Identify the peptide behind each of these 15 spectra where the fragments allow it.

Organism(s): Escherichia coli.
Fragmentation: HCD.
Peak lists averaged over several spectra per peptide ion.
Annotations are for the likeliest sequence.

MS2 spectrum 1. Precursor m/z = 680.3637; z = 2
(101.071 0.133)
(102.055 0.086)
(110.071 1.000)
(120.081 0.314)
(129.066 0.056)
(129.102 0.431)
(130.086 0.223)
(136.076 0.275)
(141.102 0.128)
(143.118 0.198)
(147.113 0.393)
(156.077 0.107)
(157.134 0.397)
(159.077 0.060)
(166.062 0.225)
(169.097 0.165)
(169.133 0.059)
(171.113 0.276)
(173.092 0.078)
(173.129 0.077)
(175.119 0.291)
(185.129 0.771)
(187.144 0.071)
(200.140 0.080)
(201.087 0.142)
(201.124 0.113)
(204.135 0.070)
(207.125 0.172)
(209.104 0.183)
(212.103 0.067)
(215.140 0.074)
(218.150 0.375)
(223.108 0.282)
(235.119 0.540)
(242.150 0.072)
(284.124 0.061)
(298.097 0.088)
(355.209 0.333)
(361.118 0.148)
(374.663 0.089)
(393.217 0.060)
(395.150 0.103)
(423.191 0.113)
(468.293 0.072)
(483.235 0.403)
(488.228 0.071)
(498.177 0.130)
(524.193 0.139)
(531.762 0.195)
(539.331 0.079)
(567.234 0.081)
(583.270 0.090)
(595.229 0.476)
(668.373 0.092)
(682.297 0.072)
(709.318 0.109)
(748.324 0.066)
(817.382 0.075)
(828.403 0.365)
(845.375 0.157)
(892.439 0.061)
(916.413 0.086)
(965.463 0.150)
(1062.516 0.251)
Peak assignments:
* 102.055 = immonium E
* 110.071 = immonium H
* 129.102 = y_1-18
* 130.086 = y_1-17
* 147.113 = y_1
* 157.134 = a_2
* 173.092 = int(EA-28)
* 185.129 = b_2
* 200.140 = y_2-18
* 201.087 = int(EA)
* 201.124 = y_2-17
* 207.125 = int(PH-28)
* 209.104 = int(HA)
* 218.150 = y_2
* 235.119 = int(PH)
* 298.097 = int(HC[Carbamidomethyl])
* 355.209 = y_3
* 361.118 = int(C[Carbamidomethyl]EA)
* 395.150 = int(PHC[Carbamidomethyl])
* 468.293 = y_4
* 483.235 = y_8^2
* 498.177 = int(HC[Carbamidomethyl]EA)
* 524.193 = int(PHC[Carbamidomethyl]E)
* 531.762 = y_9^2
* 539.331 = y_5
* 595.229 = int(PHC[Carbamidomethyl]EA)
* 668.373 = y_6
* 828.403 = y_7
* 892.439 = b_8
* 965.463 = y_8
* 1062.516 = y_9
First choice: IAIPHC[Carbamidomethyl]EAIHAK
Reliability: 99%
Could also be: nothing close
Protein: PTS system galactitol-specific EIIA component (gatA, P69828)
Residues whose order the peaks leave open: I1-A2

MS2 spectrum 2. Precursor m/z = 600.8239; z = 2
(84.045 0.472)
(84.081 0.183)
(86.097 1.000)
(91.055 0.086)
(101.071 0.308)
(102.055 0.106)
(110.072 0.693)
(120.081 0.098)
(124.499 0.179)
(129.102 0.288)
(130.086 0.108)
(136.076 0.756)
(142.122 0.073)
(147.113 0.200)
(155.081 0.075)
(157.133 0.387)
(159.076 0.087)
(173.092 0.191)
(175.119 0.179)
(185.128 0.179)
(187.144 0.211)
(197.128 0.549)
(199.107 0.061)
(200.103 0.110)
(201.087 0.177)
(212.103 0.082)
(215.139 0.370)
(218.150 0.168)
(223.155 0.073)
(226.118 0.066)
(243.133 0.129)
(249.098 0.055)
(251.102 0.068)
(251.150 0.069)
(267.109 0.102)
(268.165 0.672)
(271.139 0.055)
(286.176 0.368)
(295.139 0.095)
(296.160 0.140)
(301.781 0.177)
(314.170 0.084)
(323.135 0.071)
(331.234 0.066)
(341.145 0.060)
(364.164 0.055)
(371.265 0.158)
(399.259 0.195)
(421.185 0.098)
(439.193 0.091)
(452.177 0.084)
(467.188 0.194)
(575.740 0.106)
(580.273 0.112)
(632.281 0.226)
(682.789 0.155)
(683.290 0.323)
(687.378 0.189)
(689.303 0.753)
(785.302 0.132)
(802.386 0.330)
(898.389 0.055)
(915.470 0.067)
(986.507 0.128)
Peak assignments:
* 84.081 = immonium K-17
* 86.097 = immonium L/I
* 129.102 = y_1-18
* 130.086 = y_1-17
* 147.113 = y_1
* 155.081 = int(GP)
* 157.133 = int(AL-28)
* 173.092 = int(TA)
* 185.128 = int(AL)
* 187.144 = a_2
* 197.128 = b_2-18
* 212.103 = int(PN)
* 215.139 = b_2
* 268.165 = b_3-18
* 286.176 = b_3
* 364.164 = y_3
* 371.265 = a_4
* 399.259 = b_4
* 421.185 = y_4
* 632.281 = y_6
* 689.303 = y_7
* 802.386 = y_8
* 915.470 = y_9
* 986.507 = y_10
First choice: ITALIGPNGC[Carbamidomethyl]GK
Reliability: 99%
Could also be: nothing close
Protein: Fe(3+) dicitrate transport ATP-binding protein FecE (fecE, P15031)
Residues whose order the peaks leave open: I1-T2, P7-N8, C10-G11

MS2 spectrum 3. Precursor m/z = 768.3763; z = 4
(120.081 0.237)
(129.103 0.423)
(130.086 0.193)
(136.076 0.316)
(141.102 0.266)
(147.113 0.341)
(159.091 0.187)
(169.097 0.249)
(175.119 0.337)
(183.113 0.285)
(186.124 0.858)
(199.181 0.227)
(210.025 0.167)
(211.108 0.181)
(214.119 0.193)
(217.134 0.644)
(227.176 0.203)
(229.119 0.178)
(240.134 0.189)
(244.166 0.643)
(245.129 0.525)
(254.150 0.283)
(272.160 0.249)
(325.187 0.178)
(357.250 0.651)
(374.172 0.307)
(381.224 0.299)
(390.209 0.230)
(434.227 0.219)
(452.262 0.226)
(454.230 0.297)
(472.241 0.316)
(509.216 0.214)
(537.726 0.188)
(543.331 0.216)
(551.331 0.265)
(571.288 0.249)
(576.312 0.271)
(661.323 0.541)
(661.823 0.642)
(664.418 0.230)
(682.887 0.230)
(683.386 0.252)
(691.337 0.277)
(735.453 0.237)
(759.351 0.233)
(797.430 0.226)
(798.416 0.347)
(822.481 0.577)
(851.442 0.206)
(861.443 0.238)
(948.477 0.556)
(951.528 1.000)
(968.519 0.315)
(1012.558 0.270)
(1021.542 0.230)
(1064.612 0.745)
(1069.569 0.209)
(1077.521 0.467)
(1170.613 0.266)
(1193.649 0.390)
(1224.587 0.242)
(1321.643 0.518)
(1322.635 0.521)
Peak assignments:
* 129.103 = y_1-18
* 130.086 = y_1-17
* 147.113 = y_1
* 211.108 = b_2-17
* 325.187 = b_3
* 434.227 = y_4
* 454.230 = b_4
* 571.288 = y_5
* 759.351 = b_7-17
* 798.416 = y_8
* 948.477 = y_27^3
* 968.519 = y_10
* 1069.569 = y_11
* 1170.613 = y_12
First choice: INPEANHEHVC[Carbamidomethyl]LLGC[Carbamidomethyl]GVTTGIGAVHN[Deamidated]TAK
Reliability: 90%
Could also be: nothing close
Protein: S-(hydroxymethyl)glutathione dehydrogenase (frmA, P25437)
Residues whose order the peaks leave open: I1-N2, A5-V17, G20-I21, G22-V24, N26-A28

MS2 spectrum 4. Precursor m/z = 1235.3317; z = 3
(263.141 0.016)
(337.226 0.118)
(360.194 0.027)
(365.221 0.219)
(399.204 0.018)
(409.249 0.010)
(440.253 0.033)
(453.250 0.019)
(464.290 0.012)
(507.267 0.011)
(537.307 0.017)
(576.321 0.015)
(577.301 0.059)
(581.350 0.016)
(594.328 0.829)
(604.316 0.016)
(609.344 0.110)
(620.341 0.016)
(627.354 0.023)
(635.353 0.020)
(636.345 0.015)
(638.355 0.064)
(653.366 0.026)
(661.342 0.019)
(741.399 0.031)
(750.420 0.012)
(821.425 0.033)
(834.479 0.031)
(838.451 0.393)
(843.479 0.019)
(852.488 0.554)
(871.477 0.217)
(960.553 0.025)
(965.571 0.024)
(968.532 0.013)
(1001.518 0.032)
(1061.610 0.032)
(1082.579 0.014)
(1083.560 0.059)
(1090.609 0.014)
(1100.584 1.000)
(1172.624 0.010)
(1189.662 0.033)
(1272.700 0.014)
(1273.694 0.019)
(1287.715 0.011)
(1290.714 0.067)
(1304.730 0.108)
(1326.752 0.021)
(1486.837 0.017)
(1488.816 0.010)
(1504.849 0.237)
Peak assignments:
* 741.399 = b_12^2
* 1172.624 = y_11
* 1189.662 = b_21^2
* 1326.752 = y_13
First choice: IVKQHGHEEFIYLSGGILEVQPGNVTVLADTAIR
Reliability: 60%
Could also be: nothing close

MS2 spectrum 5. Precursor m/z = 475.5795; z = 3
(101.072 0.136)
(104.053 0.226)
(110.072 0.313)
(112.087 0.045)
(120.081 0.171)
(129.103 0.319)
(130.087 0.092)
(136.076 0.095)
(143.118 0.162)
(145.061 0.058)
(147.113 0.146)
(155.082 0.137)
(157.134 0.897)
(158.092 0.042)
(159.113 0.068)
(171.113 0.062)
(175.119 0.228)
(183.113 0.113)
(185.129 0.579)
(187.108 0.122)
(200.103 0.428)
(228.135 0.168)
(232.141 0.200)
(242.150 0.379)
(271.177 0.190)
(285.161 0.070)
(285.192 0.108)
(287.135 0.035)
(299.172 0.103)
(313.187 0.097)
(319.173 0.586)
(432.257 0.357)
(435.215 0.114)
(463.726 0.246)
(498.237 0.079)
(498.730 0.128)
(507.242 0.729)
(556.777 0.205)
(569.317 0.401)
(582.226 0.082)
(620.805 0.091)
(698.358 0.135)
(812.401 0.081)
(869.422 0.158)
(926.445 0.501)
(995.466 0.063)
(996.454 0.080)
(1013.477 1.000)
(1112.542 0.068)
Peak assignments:
* 110.072 = immonium H
* 112.087 = immonium R-17
* 143.118 = int(AV-28)
* 145.061 = int(SG)
* 157.134 = a_2
* 158.092 = y_1-17
* 159.113 = int(VS-28)
* 171.113 = int(AV)
* 175.119 = y_1
* 185.129 = b_2
* 187.108 = int(VS)
* 200.103 = int(AGA)
* 228.135 = int(GAV)
* 232.141 = y_2
* 242.150 = b_3
* 285.161 = y_5^2
* 285.192 = a_4
* 299.172 = int(AGAV)
* 313.187 = b_4
* 319.173 = y_3
* 432.257 = y_4
* 435.215 = y_8^2
* 463.726 = y_9^2
* 498.237 = y_10-18^2
* 498.730 = y_10-17^2
* 507.242 = y_10^2
* 556.777 = y_11^2
* 569.317 = y_5
* 620.805 = y_13^2
* 698.358 = y_6
* 812.401 = y_7
* 869.422 = y_8
* 926.445 = y_9
* 995.466 = y_10-18
* 996.454 = y_10-17
* 1013.477 = y_10
* 1112.542 = y_11
First choice: IAGAVSGGNEHISGR
Reliability: 99%
Could also be: nothing close
Residues whose order the peaks leave open: I1-A2

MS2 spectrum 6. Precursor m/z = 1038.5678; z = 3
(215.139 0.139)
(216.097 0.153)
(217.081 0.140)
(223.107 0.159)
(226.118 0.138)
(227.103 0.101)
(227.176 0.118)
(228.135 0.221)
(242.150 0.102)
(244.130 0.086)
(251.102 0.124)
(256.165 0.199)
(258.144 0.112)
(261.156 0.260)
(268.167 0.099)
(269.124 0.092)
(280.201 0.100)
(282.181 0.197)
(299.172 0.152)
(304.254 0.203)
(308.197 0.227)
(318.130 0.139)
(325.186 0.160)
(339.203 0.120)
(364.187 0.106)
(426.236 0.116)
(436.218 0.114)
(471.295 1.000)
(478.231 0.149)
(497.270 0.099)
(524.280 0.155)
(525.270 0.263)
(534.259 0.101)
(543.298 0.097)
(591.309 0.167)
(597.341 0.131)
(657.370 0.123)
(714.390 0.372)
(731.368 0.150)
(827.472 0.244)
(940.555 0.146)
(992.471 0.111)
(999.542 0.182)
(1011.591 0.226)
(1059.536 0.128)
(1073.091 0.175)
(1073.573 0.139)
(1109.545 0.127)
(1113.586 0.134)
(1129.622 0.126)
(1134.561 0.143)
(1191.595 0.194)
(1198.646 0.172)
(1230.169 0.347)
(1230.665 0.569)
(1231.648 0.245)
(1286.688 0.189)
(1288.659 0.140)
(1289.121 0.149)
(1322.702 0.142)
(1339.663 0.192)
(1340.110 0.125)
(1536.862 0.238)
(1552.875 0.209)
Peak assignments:
* 244.130 = y_2-17
* 256.165 = b_3
* 261.156 = y_2
* 299.172 = int(NAI)
* 325.186 = int(PIN)
* 339.203 = b_4-18
* 471.295 = y_4
* 524.280 = b_6-18
* 525.270 = b_6-17
* 657.370 = y_5
* 714.390 = y_6
* 827.472 = y_7
* 940.555 = y_8
* 1011.591 = y_9
* 1230.169 = y_23^2
* 1230.665 = y_23^2 iso1
* 1286.688 = y_24^2
* 1552.875 = y_14
First choice: IAATNAISDIFAMGGKPIM[Oxidation]AIAILGWPINK
Reliability: 65%
Could also be: IAATNAISDIFAM[Oxidation]GGKPIMAIAILGWPINK 25%
Protein: Selenide, water dikinase (selD, P16456)

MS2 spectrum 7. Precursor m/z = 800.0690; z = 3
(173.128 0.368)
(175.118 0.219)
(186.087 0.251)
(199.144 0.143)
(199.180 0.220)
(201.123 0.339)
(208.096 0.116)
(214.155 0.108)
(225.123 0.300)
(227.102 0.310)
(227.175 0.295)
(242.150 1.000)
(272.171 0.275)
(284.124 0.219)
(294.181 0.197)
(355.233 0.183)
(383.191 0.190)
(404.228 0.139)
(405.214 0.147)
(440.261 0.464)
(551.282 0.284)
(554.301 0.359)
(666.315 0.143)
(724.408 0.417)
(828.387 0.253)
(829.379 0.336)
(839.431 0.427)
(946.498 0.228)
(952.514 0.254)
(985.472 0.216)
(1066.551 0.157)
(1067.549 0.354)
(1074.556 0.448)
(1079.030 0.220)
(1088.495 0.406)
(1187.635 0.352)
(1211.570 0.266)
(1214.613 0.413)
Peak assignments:
* 214.155 = a_2
* 225.123 = b_2-17
* 242.150 = b_2
* 284.124 = int(PEG)
* 294.181 = y_2
* 355.233 = b_3
* 383.191 = int(PEGV)
* 404.228 = y_3-18
* 405.214 = y_3-17
* 551.282 = y_4
* 666.315 = y_5
* 829.379 = y_6
* 985.472 = y_8
* 1074.556 = b_9
* 1079.030 = y_18^2
* 1187.635 = b_10
* 1211.570 = y_10
First choice: IQLYVARDDLPEGVYN[Deamidated]EQFK
Reliability: 90%
Could also be: nothing close
Protein: Lysine--tRNA ligase (lysS, P0A8N3)
Residues whose order the peaks leave open: I1-Q2, Y4-D9, P11-E12, G13-V14, E17-Q18, F19-K20

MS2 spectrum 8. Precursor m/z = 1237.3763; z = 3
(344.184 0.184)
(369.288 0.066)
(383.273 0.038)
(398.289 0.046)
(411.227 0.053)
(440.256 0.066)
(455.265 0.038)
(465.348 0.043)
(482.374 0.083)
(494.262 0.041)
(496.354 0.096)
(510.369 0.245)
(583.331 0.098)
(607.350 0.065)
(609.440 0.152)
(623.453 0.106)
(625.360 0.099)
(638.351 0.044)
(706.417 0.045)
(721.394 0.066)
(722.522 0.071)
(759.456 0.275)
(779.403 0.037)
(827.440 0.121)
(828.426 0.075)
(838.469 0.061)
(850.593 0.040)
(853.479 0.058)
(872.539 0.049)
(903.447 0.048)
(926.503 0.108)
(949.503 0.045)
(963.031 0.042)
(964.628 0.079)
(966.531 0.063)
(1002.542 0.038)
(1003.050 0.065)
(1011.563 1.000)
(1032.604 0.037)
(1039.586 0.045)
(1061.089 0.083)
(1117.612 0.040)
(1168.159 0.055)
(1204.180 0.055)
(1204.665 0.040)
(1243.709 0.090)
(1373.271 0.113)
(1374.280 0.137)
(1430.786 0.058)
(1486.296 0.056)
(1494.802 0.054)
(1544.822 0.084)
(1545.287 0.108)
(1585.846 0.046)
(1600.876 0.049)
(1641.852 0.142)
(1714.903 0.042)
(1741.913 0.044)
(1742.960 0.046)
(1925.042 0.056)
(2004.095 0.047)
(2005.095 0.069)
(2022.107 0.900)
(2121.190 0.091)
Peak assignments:
* 383.273 = int(GLLV)
* 411.227 = int(PELA)
* 482.374 = a_5
* 510.369 = b_5
* 623.453 = b_6
* 625.360 = int(PELATL)
* 722.522 = b_7
* 759.456 = y_7
* 850.593 = b_8
* 872.539 = y_8
* 963.031 = y_17^2
* 1002.542 = y_18-18^2
* 1003.050 = y_18-17^2
* 1011.563 = y_18^2
* 1061.089 = y_19^2
* 1117.612 = y_20^2
* 1168.159 = y_21^2
* 1243.709 = y_11
* 1373.271 = y_25^2
* 1430.786 = y_26^2
* 1486.296 = y_27-17^2
* 1494.802 = y_27^2
* 1585.846 = y_14
* 1600.876 = y_29^2
* 1714.903 = y_15
* 1925.042 = y_17
* 2004.095 = y_18-18
* 2005.095 = y_18-17
* 2022.107 = y_18
* 2121.190 = y_19
First choice: ILIGLLVQN[Deamidated]PELATLVPPLENLDENKLPGLGLFR
Reliability: 90%
Could also be: nothing close
Protein: DNA primase (dnaG, P0ABS5)
Residues whose order the peaks leave open: I1-L5, P10-A13, P18-L19, N21-D23, E24-K26, P28-R34

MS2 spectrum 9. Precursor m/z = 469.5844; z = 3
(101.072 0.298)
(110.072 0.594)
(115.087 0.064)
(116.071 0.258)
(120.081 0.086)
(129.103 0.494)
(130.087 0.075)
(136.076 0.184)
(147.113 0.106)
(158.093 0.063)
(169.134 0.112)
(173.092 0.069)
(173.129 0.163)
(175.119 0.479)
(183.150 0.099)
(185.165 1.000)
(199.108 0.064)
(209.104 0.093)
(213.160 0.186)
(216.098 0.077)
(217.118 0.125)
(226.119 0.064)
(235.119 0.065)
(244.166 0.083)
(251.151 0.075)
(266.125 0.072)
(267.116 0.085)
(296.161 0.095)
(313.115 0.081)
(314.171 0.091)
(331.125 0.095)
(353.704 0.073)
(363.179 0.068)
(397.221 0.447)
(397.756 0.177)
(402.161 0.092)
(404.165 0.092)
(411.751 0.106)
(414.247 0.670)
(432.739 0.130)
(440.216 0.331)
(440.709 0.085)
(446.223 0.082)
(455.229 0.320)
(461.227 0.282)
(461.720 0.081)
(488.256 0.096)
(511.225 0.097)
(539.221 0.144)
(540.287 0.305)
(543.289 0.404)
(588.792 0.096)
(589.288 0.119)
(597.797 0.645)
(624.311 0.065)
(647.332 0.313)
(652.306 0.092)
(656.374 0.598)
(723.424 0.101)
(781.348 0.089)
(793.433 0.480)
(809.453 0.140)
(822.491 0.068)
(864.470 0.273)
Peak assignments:
* 101.072 = immonium Q
* 110.072 = immonium H
* 158.093 = y_1-17
* 175.119 = y_1
* 185.165 = a_2
* 209.104 = int(AH)
* 213.160 = b_2
* 216.098 = int(SQ)
* 251.151 = int(HL)
* 313.115 = int(DSQ-18)
* 331.125 = int(DSQ)
* 397.221 = y_7^2
* 402.161 = int(DSQA)
* 414.247 = y_4
* 540.287 = y_10^2
* 588.792 = y_11-18^2
* 589.288 = y_11-17^2
* 597.797 = y_11^2
* 647.332 = y_12^2
* 656.374 = y_6
* 793.433 = y_7
First choice: IVDSQAHLEPAAR
Reliability: 99%
Could also be: nothing close
Residues whose order the peaks leave open: S4-A6, L8-E9, P10-A12

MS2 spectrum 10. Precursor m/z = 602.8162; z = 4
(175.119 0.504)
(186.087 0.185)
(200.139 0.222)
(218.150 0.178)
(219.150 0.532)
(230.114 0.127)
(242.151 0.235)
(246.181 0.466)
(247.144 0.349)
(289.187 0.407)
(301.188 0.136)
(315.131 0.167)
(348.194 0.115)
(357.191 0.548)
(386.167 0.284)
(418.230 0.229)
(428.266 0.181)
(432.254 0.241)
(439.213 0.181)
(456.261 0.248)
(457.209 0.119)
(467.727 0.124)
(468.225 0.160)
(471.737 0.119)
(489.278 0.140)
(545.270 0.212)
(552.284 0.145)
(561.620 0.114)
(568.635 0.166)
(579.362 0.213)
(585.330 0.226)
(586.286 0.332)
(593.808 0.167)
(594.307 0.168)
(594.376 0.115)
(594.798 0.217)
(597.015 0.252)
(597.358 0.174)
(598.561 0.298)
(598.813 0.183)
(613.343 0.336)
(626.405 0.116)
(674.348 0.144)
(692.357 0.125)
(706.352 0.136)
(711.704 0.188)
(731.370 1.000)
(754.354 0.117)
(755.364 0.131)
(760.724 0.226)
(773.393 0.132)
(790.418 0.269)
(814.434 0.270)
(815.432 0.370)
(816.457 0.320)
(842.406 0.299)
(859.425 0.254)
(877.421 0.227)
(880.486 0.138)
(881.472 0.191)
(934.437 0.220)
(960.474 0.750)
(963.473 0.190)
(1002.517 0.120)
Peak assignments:
* 175.119 = y_1
* 432.254 = y_7^2
* 561.620 = b_14^3
* 598.561 = precursor-17^4
* 598.813 = precursor-17^4 iso1
* 613.343 = y_5
* 711.704 = b_18^3
* 760.724 = y_19^3
* 773.393 = b_13^2
* 881.472 = y_15^2
* 1002.517 = y_17^2
First choice: KFEELVQTRNQGDHLLHSTR
Reliability: 90%
Could also be: nothing close
Protein: Chaperone protein DnaK (dnaK, P0A6Y8)
Residues whose order the peaks leave open: F2-E3, E4-L5, V6-D13, L16-S18

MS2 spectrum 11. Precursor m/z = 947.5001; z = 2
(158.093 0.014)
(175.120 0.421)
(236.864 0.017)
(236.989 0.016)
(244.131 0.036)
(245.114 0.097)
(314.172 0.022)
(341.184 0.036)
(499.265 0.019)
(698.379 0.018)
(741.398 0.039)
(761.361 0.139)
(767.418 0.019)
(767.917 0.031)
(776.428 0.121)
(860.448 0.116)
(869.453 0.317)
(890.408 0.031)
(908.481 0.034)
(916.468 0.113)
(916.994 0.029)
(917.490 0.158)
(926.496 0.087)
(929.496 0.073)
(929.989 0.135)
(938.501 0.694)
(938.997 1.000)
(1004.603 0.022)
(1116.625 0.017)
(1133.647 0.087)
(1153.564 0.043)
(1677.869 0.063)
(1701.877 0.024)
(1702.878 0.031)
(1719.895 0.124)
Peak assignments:
* 158.093 = y_1-17
* 175.120 = y_1
* 314.172 = int(EAI)
* 499.265 = b_5
* 698.379 = y_11^2
* 761.361 = b_7
* 767.418 = y_12-18^2
* 767.917 = y_12-17^2
* 776.428 = y_12^2
* 860.448 = b_15^2
* 890.408 = b_8
* 938.501 = precursor-18^2
* 938.997 = precursor-17^2
* 1004.603 = y_8
* 1116.625 = y_9-17
* 1133.647 = y_9
* 1701.877 = b_15-18
* 1702.878 = b_15-17
* 1719.895 = b_15
First choice: IGGDRFDEAIINYVRR
Reliability: 90%
Could also be: nothing close
Protein: Cell shape-determining protein MreB (mreB, P0A9X4)
Residues whose order the peaks leave open: I1-D4, F6-D7, A9-R15

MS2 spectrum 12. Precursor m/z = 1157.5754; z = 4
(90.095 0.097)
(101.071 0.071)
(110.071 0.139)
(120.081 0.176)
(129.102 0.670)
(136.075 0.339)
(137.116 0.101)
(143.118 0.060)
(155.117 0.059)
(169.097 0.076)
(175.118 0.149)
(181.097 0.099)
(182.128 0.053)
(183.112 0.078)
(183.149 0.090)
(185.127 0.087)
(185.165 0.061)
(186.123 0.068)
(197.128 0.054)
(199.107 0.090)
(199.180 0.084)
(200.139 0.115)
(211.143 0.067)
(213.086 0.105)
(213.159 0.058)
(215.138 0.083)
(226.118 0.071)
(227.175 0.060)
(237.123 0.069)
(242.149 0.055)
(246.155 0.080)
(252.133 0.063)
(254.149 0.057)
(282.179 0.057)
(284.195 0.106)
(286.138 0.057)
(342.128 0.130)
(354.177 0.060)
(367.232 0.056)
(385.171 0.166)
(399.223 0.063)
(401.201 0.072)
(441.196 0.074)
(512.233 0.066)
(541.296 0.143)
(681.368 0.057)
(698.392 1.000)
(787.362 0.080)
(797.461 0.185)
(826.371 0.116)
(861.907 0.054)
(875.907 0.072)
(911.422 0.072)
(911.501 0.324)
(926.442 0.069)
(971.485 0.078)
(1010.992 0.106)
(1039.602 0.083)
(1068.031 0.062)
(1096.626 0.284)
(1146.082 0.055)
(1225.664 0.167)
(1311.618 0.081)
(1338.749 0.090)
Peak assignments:
* 101.071 = immonium Q
* 136.075 = immonium Y
* 169.097 = int(AP)
* 175.118 = y_1
* 181.097 = int(PT-18)
* 182.128 = b_2-18
* 183.112 = b_2-17
* 183.149 = int(LP-28)
* 185.127 = int(AL)
* 186.123 = int(GK)
* 197.128 = int(VP)
* 199.107 = int(PT)
* 200.139 = b_2
* 211.143 = int(LP)
* 213.086 = int(PD)
* 226.118 = int(PQ)
* 242.149 = int(ALG)
* 246.155 = y_2
* 284.195 = int(VAL)
* 342.128 = int(PDE)
* 354.177 = int(PQQ)
* 385.171 = int(PTAD)
* 401.201 = int(TADL)
* 441.196 = int(PDEV)
* 512.233 = int(PDEVA)
* 681.368 = y_6-17
* 698.392 = y_6
* 797.461 = y_7
* 911.501 = y_8
* 971.485 = y_17-17^2
* 1010.992 = b_19^2
* 1039.602 = y_9
* 1096.626 = y_10
* 1225.664 = y_11
* 1338.749 = y_12
First choice: KAPTADLEDDRPSLPDEVALGVTYDNIDDYLEGKNVPQQVAR
Reliability: 90%
Could also be: nothing close
Protein: NH(3)-dependent NAD(+) synthetase (nadE, P18843)
Residues whose order the peaks leave open: K1-A2, P3-A19, L20-Y30, P37-V40

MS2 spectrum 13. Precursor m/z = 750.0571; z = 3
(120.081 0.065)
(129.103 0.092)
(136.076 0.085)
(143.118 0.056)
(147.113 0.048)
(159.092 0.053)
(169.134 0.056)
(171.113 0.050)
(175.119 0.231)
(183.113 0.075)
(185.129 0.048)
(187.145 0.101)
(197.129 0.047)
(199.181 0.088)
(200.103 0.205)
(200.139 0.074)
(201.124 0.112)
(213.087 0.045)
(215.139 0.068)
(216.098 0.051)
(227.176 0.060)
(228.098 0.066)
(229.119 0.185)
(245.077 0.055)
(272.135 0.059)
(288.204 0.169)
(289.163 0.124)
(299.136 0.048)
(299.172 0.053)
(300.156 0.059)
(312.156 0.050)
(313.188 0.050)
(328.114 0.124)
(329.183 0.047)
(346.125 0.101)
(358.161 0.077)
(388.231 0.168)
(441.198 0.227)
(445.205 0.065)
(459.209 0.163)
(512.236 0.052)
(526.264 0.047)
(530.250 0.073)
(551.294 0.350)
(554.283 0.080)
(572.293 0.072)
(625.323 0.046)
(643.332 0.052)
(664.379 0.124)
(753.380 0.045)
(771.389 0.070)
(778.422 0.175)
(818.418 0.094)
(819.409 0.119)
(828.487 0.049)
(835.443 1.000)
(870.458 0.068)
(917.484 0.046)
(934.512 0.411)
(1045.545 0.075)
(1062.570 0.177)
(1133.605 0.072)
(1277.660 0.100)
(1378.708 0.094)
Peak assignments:
* 136.076 = immonium Y
* 175.119 = y_1
* 185.129 = int(IA)
* 187.145 = int(TI-28)
* 197.129 = int(TI-18)
* 200.103 = int(AQ)
* 201.124 = a_2
* 215.139 = int(TI)
* 216.098 = int(GSA)
* 229.119 = b_2
* 245.077 = int(DE)
* 272.135 = y_2-17
* 289.163 = y_2
* 299.172 = int(AQV)
* 313.188 = int(IAQ)
* 328.114 = int(DET-18)
* 329.183 = int(QVT)
* 346.125 = int(DET)
* 358.161 = b_3
* 388.231 = y_3
* 441.198 = b_4-18
* 459.209 = b_4
* 551.294 = y_4
* 554.283 = b_5-18
* 572.293 = b_5
* 625.323 = b_6-18
* 643.332 = b_6
* 664.379 = y_5
* 753.380 = b_7-18
* 771.389 = b_7
* 778.422 = y_6
* 818.418 = y_7-17
* 835.443 = y_7
* 870.458 = b_8
* 917.484 = y_8-17
* 934.512 = y_8
* 1045.545 = y_9-17
* 1062.570 = y_9
* 1133.605 = y_10
* 1277.660 = y_12
* 1378.708 = y_13
First choice: IDETIAQVTGSAQVGNLYVNR
Reliability: 99%
Could also be: nothing close
Residues whose order the peaks leave open: I1-D2, G10-S11

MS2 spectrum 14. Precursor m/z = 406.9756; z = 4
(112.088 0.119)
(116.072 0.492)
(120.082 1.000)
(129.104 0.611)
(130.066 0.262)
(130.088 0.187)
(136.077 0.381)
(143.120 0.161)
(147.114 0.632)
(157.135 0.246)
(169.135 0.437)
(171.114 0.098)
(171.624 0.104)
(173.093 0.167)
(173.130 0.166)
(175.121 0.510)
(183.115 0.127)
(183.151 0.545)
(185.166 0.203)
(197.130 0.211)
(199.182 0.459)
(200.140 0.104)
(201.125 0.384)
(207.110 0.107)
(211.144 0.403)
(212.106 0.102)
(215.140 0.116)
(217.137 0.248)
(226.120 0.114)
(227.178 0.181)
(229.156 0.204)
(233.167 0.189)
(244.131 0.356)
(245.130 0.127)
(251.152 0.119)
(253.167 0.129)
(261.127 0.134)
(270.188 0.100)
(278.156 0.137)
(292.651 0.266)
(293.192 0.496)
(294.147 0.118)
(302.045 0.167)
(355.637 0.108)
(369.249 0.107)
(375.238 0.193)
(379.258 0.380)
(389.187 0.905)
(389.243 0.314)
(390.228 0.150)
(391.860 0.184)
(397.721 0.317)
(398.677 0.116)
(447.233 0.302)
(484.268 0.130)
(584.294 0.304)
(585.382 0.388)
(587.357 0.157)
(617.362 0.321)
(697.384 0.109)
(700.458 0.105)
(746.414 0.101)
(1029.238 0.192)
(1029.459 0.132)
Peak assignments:
* 112.088 = immonium R-17
* 120.082 = immonium F
* 175.121 = y_1
* 199.182 = a_2
* 227.178 = b_2
* 245.130 = y_2-17
* 292.651 = y_5^2
* 397.721 = y_7^2
* 447.233 = y_4
* 584.294 = y_5
* 697.384 = y_6
First choice: ILFENLTPLHANSR
Reliability: 90%
Could also be: nothing close
Protein: Transcription termination factor Rho (rho, P0AG30)
Residues whose order the peaks leave open: F3-T7, A11-S13

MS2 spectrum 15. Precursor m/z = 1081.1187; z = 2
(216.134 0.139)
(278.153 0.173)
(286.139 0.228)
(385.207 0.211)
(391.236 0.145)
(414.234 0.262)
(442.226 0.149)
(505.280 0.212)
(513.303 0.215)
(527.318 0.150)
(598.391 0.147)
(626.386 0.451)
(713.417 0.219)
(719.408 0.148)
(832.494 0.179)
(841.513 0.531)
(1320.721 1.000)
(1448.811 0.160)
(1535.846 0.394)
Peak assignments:
* 216.134 = int(SK)
* 278.153 = y_2
* 286.139 = int(GDL)
* 385.207 = int(GDLV)
* 391.236 = y_3
* 414.234 = b_4
* 505.280 = y_4
* 527.318 = b_5
* 598.391 = a_6
* 626.386 = b_6
* 713.417 = b_7
* 719.408 = y_6
* 832.494 = y_7
* 841.513 = b_8
* 1320.721 = y_11
* 1448.811 = y_12
* 1535.846 = y_13
First choice: IKGDLVSKPYIDITLNLMK
Reliability: 99%
Could also be: nothing close
Protein: 3-phosphoshikimate 1-carboxyvinyltransferase (aroA, P0A6D3)
Residues whose order the peaks leave open: I1-D4, P9-D12, T14-L15, M18-K19